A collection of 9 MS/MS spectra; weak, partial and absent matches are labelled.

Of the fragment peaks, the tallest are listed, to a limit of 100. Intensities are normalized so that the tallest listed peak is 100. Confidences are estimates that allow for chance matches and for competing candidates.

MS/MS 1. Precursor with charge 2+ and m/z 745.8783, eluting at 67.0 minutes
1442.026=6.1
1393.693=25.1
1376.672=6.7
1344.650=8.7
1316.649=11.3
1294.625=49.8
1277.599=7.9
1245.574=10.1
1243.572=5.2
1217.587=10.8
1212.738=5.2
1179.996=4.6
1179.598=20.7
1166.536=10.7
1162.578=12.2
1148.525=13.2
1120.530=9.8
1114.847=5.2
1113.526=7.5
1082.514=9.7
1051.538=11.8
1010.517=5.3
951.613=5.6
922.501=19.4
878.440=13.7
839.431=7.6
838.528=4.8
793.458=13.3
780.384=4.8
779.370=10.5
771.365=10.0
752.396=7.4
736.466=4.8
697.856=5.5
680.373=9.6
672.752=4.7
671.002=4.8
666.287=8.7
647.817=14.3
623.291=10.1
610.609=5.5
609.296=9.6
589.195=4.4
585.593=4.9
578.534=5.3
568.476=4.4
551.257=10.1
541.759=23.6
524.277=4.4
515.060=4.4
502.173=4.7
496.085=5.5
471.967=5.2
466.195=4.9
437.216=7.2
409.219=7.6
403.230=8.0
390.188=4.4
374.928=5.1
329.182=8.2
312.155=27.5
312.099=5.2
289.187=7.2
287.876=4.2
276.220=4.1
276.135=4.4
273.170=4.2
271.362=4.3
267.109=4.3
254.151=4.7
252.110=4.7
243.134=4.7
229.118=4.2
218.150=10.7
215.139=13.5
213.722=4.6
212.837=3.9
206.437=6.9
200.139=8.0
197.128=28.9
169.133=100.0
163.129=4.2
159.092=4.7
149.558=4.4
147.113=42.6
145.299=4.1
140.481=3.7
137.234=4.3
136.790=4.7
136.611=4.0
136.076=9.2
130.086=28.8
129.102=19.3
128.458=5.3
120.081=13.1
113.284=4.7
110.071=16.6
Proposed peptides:
* PVDQEELRDYVK (very strong, 99%)
Monoisotopic mass: 1489.7413 Da
Matched intensity: 56%
Source protein: Cytoplasmic dynein 1 heavy chain 1 (DYNC1H1, Q14204)
Order not fixed by the main ion series: none
Matched peaks:
m/z 147.113: y1
m/z 524.277: y4
m/z 680.373: y5
m/z 793.458: y6
m/z 922.501: y7
m/z 1051.538: y8
m/z 1179.598: y9
m/z 1294.625: y10
m/z 647.817: y10^2
m/z 1393.693: y11
m/z 197.128: b2
m/z 312.155: b3
m/z 1082.514: b9
m/z 541.759: b9^2
m/z 1245.574: b10
m/z 623.291: b10^2
m/z 1344.650: b11
m/z 129.102: y1-H2O
m/z 130.086: y1-NH3
m/z 1162.578: y9-NH3
m/z 1277.599: y10-NH3
m/z 1376.672: y11-NH3
m/z 169.133: a2
m/z 1217.587: a10
m/z 1316.649: a11
m/z 215.139: internal EL-CO
m/z 243.134: internal EL
m/z 136.076: immonium Y

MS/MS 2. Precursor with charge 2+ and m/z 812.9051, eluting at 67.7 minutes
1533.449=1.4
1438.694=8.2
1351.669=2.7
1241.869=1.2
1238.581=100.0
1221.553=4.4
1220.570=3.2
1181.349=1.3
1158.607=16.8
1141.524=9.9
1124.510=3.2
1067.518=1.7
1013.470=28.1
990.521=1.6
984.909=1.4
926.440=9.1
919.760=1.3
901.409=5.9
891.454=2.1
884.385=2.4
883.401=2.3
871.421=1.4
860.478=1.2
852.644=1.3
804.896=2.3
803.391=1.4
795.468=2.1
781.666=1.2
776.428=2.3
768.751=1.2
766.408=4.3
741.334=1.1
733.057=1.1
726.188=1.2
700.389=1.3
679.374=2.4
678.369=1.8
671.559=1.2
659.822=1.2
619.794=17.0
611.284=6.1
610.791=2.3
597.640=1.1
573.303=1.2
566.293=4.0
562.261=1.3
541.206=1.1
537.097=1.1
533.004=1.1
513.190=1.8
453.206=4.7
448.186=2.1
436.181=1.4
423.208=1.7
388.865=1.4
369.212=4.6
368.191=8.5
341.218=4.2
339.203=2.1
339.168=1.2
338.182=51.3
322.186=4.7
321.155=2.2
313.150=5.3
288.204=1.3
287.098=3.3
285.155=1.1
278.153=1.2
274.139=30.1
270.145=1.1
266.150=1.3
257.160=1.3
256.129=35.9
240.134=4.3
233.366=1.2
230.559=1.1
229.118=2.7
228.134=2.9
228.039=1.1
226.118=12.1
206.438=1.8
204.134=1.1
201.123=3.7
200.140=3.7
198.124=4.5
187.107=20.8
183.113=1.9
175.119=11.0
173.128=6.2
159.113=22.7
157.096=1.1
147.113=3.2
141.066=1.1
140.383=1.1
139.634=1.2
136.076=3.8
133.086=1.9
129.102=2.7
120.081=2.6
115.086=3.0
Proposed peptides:
* SVSLPQSC[Carbamidomethyl]SILDYR (very strong, 99%)
Monoisotopic mass: 1623.7927 Da
Matched intensity: 76%
Source protein: Cytoplasmic dynein 2 heavy chain 1 (DYNC2H1, Q8NCM8)
Order not fixed by the main ion series: S1-V2
Matched peaks:
m/z 175.119: y1
m/z 338.182: y2
m/z 453.206: y3
m/z 566.293: y4
m/z 679.374: y5
m/z 766.408: y6
m/z 926.440: y7
m/z 1013.470: y8
m/z 1141.524: y9
m/z 1238.581: y10
m/z 619.794: y10^2
m/z 1351.669: y11
m/z 1438.694: y12
m/z 187.107: b2
m/z 274.139: b3
m/z 321.155: y2-NH3
m/z 436.181: y3-NH3
m/z 1124.510: y9-NH3
m/z 562.261: y9-H2O^2
m/z 1220.570: y10-H2O
m/z 1221.553: y10-NH3
m/z 610.791: y10-H2O^2
m/z 611.284: y10-NH3^2
m/z 256.129: b3-H2O
m/z 369.212: b4-H2O
m/z 159.113: a2
m/z 173.128: internal SL-CO
m/z 183.113: internal SL-H2O
m/z 198.124: internal PQ-CO
m/z 201.123: internal SL
m/z 226.118: internal PQ
m/z 229.118: internal LD
m/z 313.150: internal PQS
m/z 339.203: internal LPQ
m/z 448.186: internal SC[Carbamidomethyl]SI
m/z 136.076: immonium Y

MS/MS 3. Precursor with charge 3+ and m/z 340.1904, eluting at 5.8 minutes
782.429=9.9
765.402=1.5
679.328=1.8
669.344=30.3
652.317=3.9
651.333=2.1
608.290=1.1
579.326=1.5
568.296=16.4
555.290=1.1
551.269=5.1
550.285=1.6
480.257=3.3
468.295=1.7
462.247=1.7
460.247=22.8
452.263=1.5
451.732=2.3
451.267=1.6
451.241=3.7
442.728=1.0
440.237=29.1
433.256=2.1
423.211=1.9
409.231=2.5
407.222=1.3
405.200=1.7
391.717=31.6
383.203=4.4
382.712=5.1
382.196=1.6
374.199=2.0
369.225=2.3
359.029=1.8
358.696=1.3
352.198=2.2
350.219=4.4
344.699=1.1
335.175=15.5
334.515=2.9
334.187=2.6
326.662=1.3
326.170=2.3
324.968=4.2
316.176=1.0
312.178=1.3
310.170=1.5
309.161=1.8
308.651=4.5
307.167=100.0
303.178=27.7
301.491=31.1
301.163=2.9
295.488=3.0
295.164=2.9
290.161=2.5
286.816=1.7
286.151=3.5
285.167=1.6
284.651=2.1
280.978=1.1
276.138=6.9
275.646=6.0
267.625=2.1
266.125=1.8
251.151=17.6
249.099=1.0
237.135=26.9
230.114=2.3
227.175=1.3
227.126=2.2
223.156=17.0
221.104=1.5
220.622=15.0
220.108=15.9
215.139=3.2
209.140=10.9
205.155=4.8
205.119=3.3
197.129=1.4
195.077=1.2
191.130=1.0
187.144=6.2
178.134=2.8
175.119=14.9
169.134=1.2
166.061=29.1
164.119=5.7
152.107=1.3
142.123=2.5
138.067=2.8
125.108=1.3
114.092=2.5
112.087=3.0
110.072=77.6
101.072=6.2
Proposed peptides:
* VHLTQHQR (very strong, 99%)
Monoisotopic mass: 1017.5468 Da
Matched intensity: 76%
Order not fixed by the main ion series: none
Matched peaks:
m/z 175.119: y1
m/z 303.178: y2
m/z 440.237: y3
m/z 220.622: y3^2
m/z 568.296: y4
m/z 284.651: y4^2
m/z 669.344: y5
m/z 335.175: y5^2
m/z 782.429: y6
m/z 391.717: y6^2
m/z 460.247: y7^2
m/z 307.167: y7^3
m/z 237.135: b2
m/z 350.219: b3
m/z 451.267: b4
m/z 579.326: b5
m/z 358.696: b6^2
m/z 285.167: y2-H2O
m/z 286.151: y2-NH3
m/z 423.211: y3-NH3
m/z 550.285: y4-H2O
m/z 551.269: y4-NH3
m/z 276.138: y4-NH3^2
m/z 651.333: y5-H2O
m/z 652.317: y5-NH3
m/z 326.170: y5-H2O^2
m/z 326.662: y5-NH3^2
m/z 765.402: y6-NH3
m/z 382.712: y6-H2O^2
m/z 383.203: y6-NH3^2
m/z 451.241: y7-H2O^2
m/z 451.732: y7-NH3^2
m/z 433.256: b4-H2O
m/z 209.140: a2
m/z 334.187: parent-H2O^3
m/z 334.515: parent-NH3^3
m/z 187.144: internal LT-CO
m/z 197.129: internal LT-H2O
m/z 215.139: internal LT
m/z 223.156: internal HL-CO
m/z 230.114: internal TQ
m/z 251.151: internal HL
m/z 266.125: internal QH
m/z 352.198: internal HLT
m/z 480.257: internal HLTQ
m/z 101.072: immonium Q
m/z 110.072: immonium H
m/z 112.087: immonium R-NH3

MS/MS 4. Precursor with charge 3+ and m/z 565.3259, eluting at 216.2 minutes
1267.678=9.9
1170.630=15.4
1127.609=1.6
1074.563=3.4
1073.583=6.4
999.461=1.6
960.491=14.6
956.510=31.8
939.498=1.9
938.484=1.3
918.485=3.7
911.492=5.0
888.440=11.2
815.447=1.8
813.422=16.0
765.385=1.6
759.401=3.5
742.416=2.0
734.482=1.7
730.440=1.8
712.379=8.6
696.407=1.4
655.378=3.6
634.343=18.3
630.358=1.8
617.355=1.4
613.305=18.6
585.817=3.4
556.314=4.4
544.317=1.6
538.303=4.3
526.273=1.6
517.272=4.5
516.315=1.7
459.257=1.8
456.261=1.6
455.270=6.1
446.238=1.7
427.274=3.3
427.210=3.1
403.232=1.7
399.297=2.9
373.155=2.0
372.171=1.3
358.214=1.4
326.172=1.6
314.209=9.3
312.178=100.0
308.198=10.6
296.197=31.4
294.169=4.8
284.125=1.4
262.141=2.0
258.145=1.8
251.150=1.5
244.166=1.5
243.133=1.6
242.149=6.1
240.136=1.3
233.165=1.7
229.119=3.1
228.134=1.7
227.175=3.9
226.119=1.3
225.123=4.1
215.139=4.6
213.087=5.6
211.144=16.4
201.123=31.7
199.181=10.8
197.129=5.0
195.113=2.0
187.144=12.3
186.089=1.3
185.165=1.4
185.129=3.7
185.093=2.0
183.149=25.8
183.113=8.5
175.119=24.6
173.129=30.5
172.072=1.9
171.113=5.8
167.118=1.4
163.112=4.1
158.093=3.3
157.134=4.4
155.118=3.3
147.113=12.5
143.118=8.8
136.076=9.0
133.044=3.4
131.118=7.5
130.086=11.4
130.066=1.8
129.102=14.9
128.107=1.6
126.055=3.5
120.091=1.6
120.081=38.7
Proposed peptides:
* ISIIPPLFTVSVDHR (very strong, 99%)
Monoisotopic mass: 1692.9563 Da
Matched intensity: 64%
Source protein: Translocon-associated protein subunit delta (SSR4, P51571)
Order not fixed by the main ion series: I1-S2
Matched peaks:
m/z 175.119: y1
m/z 312.178: y2
m/z 427.210: y3
m/z 526.273: y4
m/z 613.305: y5
m/z 712.379: y6
m/z 813.422: y7
m/z 960.491: y8
m/z 1073.583: y9
m/z 1170.630: y10
m/z 585.817: y10^2
m/z 1267.678: y11
m/z 634.343: y11^2
m/z 201.123: b2
m/z 314.209: b3
m/z 734.482: b7
m/z 158.093: y1-NH3
m/z 294.169: y2-H2O
m/z 183.113: b2-H2O
m/z 296.197: b3-H2O
m/z 173.129: a2
m/z 167.118: internal PP-CO
m/z 183.149: internal IP-CO
m/z 195.113: internal PP
m/z 199.181: internal II-CO
m/z 211.144: internal IP
m/z 227.175: internal II
m/z 308.198: internal IPP
m/z 358.214: internal PLF
m/z 459.257: internal PLFT
m/z 556.314: internal PPLFT
m/z 655.378: internal PPLFTV
m/z 120.081: immonium F

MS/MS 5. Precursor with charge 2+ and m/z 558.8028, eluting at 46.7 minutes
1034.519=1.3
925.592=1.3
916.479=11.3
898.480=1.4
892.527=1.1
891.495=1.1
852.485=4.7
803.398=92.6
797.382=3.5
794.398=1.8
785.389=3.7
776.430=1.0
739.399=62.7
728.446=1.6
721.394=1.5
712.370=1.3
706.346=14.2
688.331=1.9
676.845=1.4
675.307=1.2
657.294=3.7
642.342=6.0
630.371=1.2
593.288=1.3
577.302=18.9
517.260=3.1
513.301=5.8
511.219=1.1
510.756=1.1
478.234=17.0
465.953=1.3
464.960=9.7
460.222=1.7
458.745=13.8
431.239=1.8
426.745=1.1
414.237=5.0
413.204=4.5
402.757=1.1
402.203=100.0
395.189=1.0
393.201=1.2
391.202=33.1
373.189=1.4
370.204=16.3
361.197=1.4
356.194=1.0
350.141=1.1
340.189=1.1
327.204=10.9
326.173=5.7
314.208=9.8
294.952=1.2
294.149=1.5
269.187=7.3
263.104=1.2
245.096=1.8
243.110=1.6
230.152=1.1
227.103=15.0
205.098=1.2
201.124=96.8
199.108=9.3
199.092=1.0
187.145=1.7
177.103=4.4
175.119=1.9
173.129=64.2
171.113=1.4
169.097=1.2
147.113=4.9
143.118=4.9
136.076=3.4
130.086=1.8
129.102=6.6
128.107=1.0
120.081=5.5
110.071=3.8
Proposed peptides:
* SLLPEVSPM[Oxidation]K (very strong, 99%)
Monoisotopic mass: 1115.5896 Da
Matched intensity: 88%
Source protein: CMP-N-acetylneuraminate-poly-alpha-2,8-sialyltransferase (ST8SIA4, Q92187)
Order not fixed by the main ion series: S1-L2
Matched peaks:
m/z 147.113: y1
m/z 294.149: y2
m/z 391.202: y3
m/z 478.234: y4
m/z 577.302: y5
m/z 706.346: y6
m/z 803.398: y7
m/z 402.203: y7^2
m/z 916.479: y8
m/z 458.745: y8^2
m/z 201.124: b2
m/z 314.208: b3
m/z 129.102: y1-H2O
m/z 130.086: y1-NH3
m/z 230.152: y2-CH4SO
m/z 327.204: y3-CH4SO
m/z 373.189: y3-H2O
m/z 414.237: y4-CH4SO
m/z 460.222: y4-H2O
m/z 513.301: y5-CH4SO
m/z 642.342: y6-CH4SO
m/z 688.331: y6-H2O
m/z 739.399: y7-CH4SO
m/z 785.389: y7-H2O
m/z 370.204: y7-CH4SO^2
m/z 393.201: y7-H2O^2
m/z 852.485: y8-CH4SO
m/z 898.480: y8-H2O
m/z 426.745: y8-CH4SO^2
m/z 173.129: a2
m/z 199.108: internal PE-CO
m/z 227.103: internal PE
m/z 245.096: internal PM[Oxidation]
m/z 326.173: internal PEV
m/z 340.189: internal LPE
m/z 413.204: internal PEVS
m/z 657.294: internal PEVSPM[Oxidation]

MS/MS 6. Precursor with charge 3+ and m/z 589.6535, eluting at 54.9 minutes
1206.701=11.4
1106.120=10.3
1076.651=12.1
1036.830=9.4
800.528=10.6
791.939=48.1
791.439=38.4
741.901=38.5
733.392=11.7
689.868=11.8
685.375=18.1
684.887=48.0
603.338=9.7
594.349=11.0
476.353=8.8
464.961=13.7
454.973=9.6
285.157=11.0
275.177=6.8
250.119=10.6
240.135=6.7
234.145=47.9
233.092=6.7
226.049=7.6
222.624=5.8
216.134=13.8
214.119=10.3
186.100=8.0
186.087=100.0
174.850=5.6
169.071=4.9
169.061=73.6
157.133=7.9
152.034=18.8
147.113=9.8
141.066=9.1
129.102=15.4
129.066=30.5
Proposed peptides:
* GQVNYEEFVRVLVSK (very strong, 99%)
Monoisotopic mass: 1765.9363 Da
Matched intensity: 70%
Source protein: Calmodulin-like protein 3 (CALML3, P27482)
Order not fixed by the main ion series: G1-Q2, E7-F8, V9-V13
Matched peaks:
m/z 147.113: y1
m/z 234.145: y2
m/z 800.528: y7
m/z 1076.651: y9
m/z 603.338: y10^2
m/z 684.887: y11^2
m/z 741.901: y12^2
m/z 791.439: y13^2
m/z 186.087: b2
m/z 285.157: b3
m/z 129.102: y1-H2O
m/z 216.134: y2-H2O
m/z 594.349: y10-H2O^2
m/z 733.392: y12-NH3^2
m/z 169.061: b2-NH3
m/z 214.119: internal VN
m/z 791.939: y13^2 13C

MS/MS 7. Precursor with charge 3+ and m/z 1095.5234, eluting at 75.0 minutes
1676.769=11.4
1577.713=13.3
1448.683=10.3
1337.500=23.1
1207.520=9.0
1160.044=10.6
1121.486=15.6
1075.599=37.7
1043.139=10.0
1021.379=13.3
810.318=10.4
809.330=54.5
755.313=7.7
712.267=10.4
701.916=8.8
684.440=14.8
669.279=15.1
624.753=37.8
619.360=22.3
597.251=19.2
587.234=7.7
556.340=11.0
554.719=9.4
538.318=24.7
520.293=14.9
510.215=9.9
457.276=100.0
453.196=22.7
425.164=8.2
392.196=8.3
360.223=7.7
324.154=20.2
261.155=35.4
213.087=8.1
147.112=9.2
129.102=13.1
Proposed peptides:
* ASPPEEGSPDPDSTGALVEEEDPFFKVPVNK (strong, 90%)
Monoisotopic mass: 3283.5408 Da
Matched intensity: 52%
Source protein: Pigment epithelium-derived factor (SERPINF1, P36955)
Order not fixed by the main ion series: A1-S8, P9-D22, P23-F25
Matched peaks:
m/z 147.112: y1
m/z 261.155: y2
m/z 360.223: y3
m/z 457.276: y4
m/z 556.340: y5
m/z 684.440: y6
m/z 538.318: y9^2
m/z 755.313: b8
m/z 129.102: y1-H2O
m/z 324.154: internal PPE
m/z 392.196: internal PFF
m/z 425.164: internal PDPD
m/z 453.196: internal PPEE
m/z 510.215: internal PPEEG
m/z 520.293: internal PFFK
m/z 597.251: internal PPEEGS
m/z 619.360: internal PFFKV

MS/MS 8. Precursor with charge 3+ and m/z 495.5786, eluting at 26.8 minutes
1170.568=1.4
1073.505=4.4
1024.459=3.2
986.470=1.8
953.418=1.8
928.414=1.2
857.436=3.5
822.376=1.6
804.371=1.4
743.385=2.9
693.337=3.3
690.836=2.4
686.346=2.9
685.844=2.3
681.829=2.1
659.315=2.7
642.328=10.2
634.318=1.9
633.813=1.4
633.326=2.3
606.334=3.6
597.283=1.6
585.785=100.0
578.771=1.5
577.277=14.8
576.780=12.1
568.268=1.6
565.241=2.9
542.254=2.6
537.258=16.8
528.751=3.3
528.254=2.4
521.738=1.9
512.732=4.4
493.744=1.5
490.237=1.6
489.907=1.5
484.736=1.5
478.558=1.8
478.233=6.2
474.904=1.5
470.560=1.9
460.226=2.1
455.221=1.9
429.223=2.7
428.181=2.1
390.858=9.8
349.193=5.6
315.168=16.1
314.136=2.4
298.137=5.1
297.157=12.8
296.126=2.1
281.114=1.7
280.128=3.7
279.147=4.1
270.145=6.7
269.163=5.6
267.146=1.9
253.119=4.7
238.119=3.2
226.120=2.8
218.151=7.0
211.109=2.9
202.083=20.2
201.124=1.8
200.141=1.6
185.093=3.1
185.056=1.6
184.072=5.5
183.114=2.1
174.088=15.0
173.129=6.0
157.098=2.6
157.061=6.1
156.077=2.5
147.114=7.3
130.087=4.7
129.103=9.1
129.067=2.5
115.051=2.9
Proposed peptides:
* NSLPSENHKEMAK (very strong, 99%)
Monoisotopic mass: 1483.7089 Da
Matched intensity: 78%
Source protein: Mitochondrial import receptor subunit TOM34 (TOMM34, Q15785)
Order not fixed by the main ion series: none
Matched peaks:
m/z 147.114: y1
m/z 218.151: y2
m/z 349.193: y3
m/z 478.233: y4
m/z 606.334: y5
m/z 743.385: y6
m/z 857.436: y7
m/z 429.223: y7^2
m/z 986.470: y8
m/z 493.744: y8^2
m/z 1073.505: y9
m/z 537.258: y9^2
m/z 1170.568: y10
m/z 585.785: y10^2
m/z 390.858: y10^3
m/z 642.328: y11^2
m/z 685.844: y12^2
m/z 202.083: b2
m/z 315.168: b3
m/z 129.103: y1-H2O
m/z 130.087: y1-NH3
m/z 200.141: y2-H2O
m/z 201.124: y2-NH3
m/z 460.226: y4-H2O
m/z 484.736: y8-H2O^2
m/z 528.254: y9-H2O^2
m/z 528.751: y9-NH3^2
m/z 576.780: y10-H2O^2
m/z 577.277: y10-NH3^2
m/z 633.326: y11-H2O^2
m/z 633.813: y11-NH3^2
m/z 184.072: b2-H2O
m/z 185.056: b2-NH3
m/z 297.157: b3-H2O
m/z 298.137: b3-NH3
m/z 174.088: a2
m/z 489.907: parent-NH3^3
m/z 157.098: internal PS-CO
m/z 185.093: internal PS
m/z 296.126: internal PSE-H2O
m/z 314.136: internal PSE
m/z 428.181: internal PSEN
m/z 565.241: internal PSENH
m/z 693.337: internal PSENHK
m/z 490.237: parent-NH3^3 13C
m/z 634.318: y11-NH3^2 13C
m/z 686.346: y12^2 13C

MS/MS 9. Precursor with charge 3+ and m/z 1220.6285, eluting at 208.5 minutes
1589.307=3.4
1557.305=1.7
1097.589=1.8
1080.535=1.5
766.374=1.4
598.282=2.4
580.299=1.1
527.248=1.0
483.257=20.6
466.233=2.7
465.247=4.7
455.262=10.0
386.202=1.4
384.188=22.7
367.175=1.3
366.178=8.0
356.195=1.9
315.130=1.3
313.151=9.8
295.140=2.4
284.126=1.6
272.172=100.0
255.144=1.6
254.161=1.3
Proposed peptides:
* PQSAVPADTAAAPEVGPVLRPLYM[Oxidation]DVQATTPLDPR (weak, 60%)
* something unlisted (weak, 40%)
Matched peaks:
m/z 272.172: y2
m/z 1097.589: y10
m/z 1589.307: y30^2
m/z 313.151: b3
m/z 384.188: b4
m/z 483.257: b5
m/z 766.374: b8
m/z 1080.535: b12
m/z 254.161: y2-H2O
m/z 255.144: y2-NH3
m/z 295.140: b3-H2O
m/z 366.178: b4-H2O
m/z 465.247: b5-H2O
m/z 466.233: b5-NH3
m/z 356.195: a4
m/z 455.262: a5
m/z 284.126: internal PAD
m/z 386.202: internal QSAV
m/z 527.248: internal PADTAA

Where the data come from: Sample: Homo sapiens. The data were collected using HCD fragmentation.